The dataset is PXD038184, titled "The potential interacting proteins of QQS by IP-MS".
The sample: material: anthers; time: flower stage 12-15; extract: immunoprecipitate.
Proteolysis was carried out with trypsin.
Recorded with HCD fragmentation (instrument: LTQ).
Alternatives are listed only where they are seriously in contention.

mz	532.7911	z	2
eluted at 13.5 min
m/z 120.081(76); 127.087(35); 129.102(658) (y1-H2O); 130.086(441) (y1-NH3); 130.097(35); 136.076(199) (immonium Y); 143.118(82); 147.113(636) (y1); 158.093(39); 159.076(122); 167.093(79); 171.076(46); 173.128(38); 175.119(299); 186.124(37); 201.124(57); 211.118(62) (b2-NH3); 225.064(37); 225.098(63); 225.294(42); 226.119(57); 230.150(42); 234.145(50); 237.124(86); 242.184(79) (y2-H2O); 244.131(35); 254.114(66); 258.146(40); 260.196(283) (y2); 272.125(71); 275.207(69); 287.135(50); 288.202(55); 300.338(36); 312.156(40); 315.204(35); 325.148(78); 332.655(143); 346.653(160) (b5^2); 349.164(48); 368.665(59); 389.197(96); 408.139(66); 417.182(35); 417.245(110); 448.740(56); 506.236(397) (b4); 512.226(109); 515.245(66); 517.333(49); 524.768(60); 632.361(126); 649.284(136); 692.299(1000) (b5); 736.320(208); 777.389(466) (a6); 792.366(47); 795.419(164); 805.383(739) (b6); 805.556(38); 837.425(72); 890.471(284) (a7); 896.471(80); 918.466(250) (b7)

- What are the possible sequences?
  ARYDE[Carbamidomethyl]IIK [very likely]